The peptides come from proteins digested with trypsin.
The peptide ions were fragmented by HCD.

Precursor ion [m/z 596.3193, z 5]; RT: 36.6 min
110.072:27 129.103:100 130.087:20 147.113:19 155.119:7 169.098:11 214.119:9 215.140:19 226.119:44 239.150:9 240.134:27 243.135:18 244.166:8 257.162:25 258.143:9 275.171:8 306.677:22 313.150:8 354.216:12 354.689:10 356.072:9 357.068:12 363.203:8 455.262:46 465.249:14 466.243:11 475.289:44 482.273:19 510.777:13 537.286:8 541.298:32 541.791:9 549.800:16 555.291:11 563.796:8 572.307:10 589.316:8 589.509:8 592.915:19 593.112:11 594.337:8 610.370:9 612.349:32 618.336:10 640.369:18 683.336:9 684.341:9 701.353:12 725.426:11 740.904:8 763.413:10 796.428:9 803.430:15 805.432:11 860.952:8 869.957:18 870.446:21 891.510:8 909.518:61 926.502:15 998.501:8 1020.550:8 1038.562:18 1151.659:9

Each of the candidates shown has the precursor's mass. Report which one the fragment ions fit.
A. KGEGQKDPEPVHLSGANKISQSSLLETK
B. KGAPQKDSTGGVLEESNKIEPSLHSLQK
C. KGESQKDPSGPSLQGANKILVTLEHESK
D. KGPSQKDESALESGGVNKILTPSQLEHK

The answer is B. b and y ions matched to peaks: 1 for A, 22 for B, 2 for C and 2 for D.

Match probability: 99%
Labelled peaks: {"y1": 147.113, "y2": 275.171, "y4": 475.289, "y5": 612.349, "y5(2+)": 306.677, "y6": 725.426, "y8": 909.518, "y8(2+)": 455.262, "y9": 1038.562, "y10": 1151.659, "y11(2+)": 640.369, "y13(2+)": 740.904, "y14(2+)": 805.432, "y14(3+)": 537.286, "y15(2+)": 869.957, "y16(2+)": 926.502, "b3": 257.162, "b4": 354.216, "b5": 482.273, "b6": 610.370, "b7(2+)": 363.203, "b12(2+)": 563.796, "y1-H2O": 129.103, "y1-NH3": 130.087, "y2-NH3": 258.143, "y5-H2O": 594.337, "y8-H2O": 891.510, "y9-H2O": 1020.550, "y9-H2O(2+)": 510.777, "y14-H2O(2+)": 796.428, "y15-H2O(2+)": 860.952, "b2-NH3": 169.098, "b3-H2O": 239.150, "b3-NH3": 240.134, "b5-NH3": 465.249, "b7-NH3(2+)": 354.689, "b12-NH3(2+)": 555.291, "precursor-NH3(5+)": 592.915, "internal GGV": 214.119, "internal LE-CO": 215.140, "internal PQ": 226.119, "internal LE": 243.135, "internal HSLQ": 466.243, "H immonium": 110.072, "precursor-NH3(5+) isotope": 593.112}